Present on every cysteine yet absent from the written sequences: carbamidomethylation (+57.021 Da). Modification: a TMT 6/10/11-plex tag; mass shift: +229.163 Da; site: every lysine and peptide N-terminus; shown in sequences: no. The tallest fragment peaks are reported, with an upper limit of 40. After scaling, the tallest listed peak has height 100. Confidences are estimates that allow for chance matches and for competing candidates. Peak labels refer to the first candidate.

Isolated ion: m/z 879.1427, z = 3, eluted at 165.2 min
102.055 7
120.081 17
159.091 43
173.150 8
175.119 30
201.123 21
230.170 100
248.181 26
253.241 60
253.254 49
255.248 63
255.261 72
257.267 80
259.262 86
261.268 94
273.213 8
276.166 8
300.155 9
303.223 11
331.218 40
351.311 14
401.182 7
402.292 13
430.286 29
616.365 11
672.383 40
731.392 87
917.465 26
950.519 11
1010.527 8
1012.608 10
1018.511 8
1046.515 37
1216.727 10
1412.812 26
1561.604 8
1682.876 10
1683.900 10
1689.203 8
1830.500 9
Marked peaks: 102.055 (E immonium); 159.091 (W immonium); 175.119 (y1); 230.170 (intact tag); 276.166 (y2); 303.223 (a1); 331.218 (b1); 401.182 (VWD internal); 402.292 (a2); 430.286 (b2); 616.365 (b3); 672.383 (y5); 731.392 (b4); 917.465 (b5); 1010.527 (y14(2+)); 1012.608 (y6-NH3); 1046.515 (b6); 1412.812 (y10-CH4SO)
Sequence: TVWDWELM[Oxidation]NSVKPIWTR, probability 99%
Chemical formula: C117[13C]8H189N27[15N]2O31S
Share of listed intensity explained: 44%
Bonds covered: 9 of 16
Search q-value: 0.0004

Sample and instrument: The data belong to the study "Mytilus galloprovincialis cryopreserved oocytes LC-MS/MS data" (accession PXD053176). The sample was taken from Mytilus galloprovincialis. Peptides were produced with trypsin as the protease. Data were collected on LTQ Orbitrap Elite.